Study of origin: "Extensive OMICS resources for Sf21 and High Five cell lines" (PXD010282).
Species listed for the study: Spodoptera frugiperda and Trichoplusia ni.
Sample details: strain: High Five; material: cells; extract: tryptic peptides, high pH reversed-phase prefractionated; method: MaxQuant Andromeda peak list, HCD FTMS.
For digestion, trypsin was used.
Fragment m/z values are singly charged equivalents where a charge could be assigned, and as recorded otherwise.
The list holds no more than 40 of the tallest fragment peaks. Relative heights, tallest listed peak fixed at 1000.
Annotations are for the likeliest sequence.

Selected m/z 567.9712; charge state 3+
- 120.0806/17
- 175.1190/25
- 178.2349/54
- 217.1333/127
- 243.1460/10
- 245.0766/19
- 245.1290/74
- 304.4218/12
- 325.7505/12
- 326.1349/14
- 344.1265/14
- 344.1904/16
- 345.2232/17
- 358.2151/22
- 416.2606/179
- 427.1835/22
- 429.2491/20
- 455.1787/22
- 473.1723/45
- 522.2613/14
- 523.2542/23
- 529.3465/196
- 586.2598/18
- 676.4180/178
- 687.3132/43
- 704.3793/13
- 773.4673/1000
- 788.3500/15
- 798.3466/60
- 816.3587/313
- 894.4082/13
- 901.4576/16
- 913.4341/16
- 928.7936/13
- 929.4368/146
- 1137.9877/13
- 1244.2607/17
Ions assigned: {"y(1) +R": 175.1190, "y(3) +VA": 345.2232, "y(4) +A": 416.2606, "y(5) +L": 529.3465, "y(6) +F": 676.4180, "y(7) +P": 773.4673, "b(2) +KN": 243.1460, "b(3) +T": 344.1904, "b(6) +PMD": 687.3132, "b(7) +E": 816.3587, "b(8) +I": 929.4368, "b(7)-H2O": 798.3466, "internal PF-CO": 217.1333, "internal DE": 245.0766, "internal PF": 245.1290, "internal PMD": 344.1265, "internal IPF": 358.2151, "internal PFLA": 429.2491, "internal PMDE": 473.1723, "imm F": 120.0806}
Candidates, best first: {"KNTPMDEIPFLAVAR": "99%"}
Modified residues: none
Molecular formula: C76H124N20O22S
Calculated mass: 1700.8920 Da
Mass error: -0.1 ppm
Intensity explained: 89%
Bonds covered: 10 of 14
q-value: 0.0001
Precursor neutral mass: 1700.892 Da
Stretches of unproven order: K1-N2, P4-D6, V13-A14